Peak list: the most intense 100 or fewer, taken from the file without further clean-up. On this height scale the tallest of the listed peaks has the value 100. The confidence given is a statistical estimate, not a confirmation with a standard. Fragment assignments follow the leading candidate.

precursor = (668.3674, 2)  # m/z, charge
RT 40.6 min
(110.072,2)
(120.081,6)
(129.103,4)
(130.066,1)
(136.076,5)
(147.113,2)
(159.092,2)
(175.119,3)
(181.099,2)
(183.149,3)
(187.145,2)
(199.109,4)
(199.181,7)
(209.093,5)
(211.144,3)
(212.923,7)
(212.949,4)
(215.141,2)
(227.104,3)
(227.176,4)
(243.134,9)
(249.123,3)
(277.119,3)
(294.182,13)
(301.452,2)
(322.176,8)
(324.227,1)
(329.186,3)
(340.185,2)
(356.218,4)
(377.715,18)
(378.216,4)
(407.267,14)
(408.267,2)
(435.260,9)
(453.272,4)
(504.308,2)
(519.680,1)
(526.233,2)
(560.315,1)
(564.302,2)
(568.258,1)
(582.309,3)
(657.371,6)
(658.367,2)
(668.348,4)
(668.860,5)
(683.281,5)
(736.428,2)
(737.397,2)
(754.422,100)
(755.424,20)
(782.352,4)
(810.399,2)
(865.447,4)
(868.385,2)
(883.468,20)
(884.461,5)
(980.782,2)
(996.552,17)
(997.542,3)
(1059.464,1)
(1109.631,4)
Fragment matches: 175.12: y1, 560.32: y5, 657.37: y6, 329.19: y6++, 754.42: y7, 377.72: y7++, 883.47: y8, 996.55: y9, 1109.63: y10, 227.10: b2, 340.19: b3, 453.27: b4, 582.31: b5, 737.40: y7-NH3, 865.45: y8-H2O, 209.09: b2-H2O, 322.18: b3-H2O, 435.26: b4-H2O, 564.30: b5-H2O, 199.11: a2, 183.15: internal PI-CO, 199.18: internal IL-CO, 211.14: internal PI, 215.14: internal LE-CO, 227.18: internal IL, 243.13: internal LE, 324.23: internal PIL, 356.22: internal ILE, 378.22: y7++ isotope, 755.42: y7 isotope
Leading candidate: EPILEPPAVQSR
ID confidence: 99%
Molecular formula: C59H98N16O19 | Monoisotopic mass: 1334.7194 Da | Error: +0.6 ppm | Share of listed intensity explained: 71% | Backbone bonds with an ion: 7 of 11 | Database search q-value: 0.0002 | Source protein: Beta-galactosidase (si:dkey-224e22.2, A0A8M3AS61) | Position in protein: 372-383 | Neutral mass: 1334.720 Da | Order not fixed by the main ion series: E1-P2, A8-S11

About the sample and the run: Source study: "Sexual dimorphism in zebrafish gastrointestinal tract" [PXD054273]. The material is from Danio rerio. Label-free proteomics of the zebrafish gastrointestinal tract to identify proteins underlying sexual dimorphism in digestion, absorption and drug metabolism. Digestion: trypsin. Instrument used: Q Exactive HF. Fragmentation used: HCD.